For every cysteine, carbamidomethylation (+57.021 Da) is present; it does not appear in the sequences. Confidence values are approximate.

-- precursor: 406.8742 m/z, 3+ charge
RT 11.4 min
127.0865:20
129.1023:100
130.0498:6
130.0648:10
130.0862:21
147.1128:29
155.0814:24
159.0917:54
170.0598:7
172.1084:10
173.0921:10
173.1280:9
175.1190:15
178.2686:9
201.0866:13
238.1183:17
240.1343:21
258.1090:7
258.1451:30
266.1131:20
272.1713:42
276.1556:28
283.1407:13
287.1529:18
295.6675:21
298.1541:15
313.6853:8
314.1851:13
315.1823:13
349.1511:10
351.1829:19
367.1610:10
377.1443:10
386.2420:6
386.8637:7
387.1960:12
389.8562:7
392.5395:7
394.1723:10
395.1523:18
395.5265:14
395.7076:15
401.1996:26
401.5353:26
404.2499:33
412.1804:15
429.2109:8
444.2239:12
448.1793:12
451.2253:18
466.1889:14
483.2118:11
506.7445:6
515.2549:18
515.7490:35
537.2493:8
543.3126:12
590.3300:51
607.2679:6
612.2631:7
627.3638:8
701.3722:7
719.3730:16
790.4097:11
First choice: [+43.0058]-KQEAEWKEK
Assignment confidence: 90%
Runners-up: none found
PTMs: carbamylation on the N-terminus
Calculated mass: 1217.6041 Da
Precursor mass error: -2.7 ppm
Explained intensity: 67%
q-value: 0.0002
Protein: Clathrin light chain A (Clta, O08585)
Measured neutral mass: 1217.601 Da
What each peak is:
147.1128  y1
276.1556  y2
404.2499  y3
590.3300  y4
295.6675  y4²⁺
719.3730  y5
790.4097  y6
395.7076  y6²⁺
172.1084  b1
429.2109  b3
129.1023  y1-H2O
130.0862  y1-NH3
258.1451  y2-H2O
386.2420  y3-H2O
287.1529  y4-NH3²⁺
351.1829  y5-H2O²⁺
387.1960  y6-NH3²⁺
451.2253  y7-H2O²⁺
515.2549  y8-H2O²⁺
515.7490  y8-NH3²⁺
283.1407  b2-NH3
412.1804  b3-NH3
612.2631  b5-NH3
272.1713  a2
401.1996  p-NH3³⁺
173.0921  internal EA-CO
201.0866  internal EA
258.1090  internal QE
315.1823  internal WK
444.2239  internal EWK
159.0917  W immonium
401.5353  p-NH3³⁺ iso1

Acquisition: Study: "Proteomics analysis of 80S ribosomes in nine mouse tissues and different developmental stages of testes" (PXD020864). This one is from Mus musculus. Recorded for this sample: material: brain; time: adult; extract: 80S ribosome (monosome) proteins. Protease: trypsin. The instrument was Orbitrap Fusion Lumos, and the fragmentation method was HCD.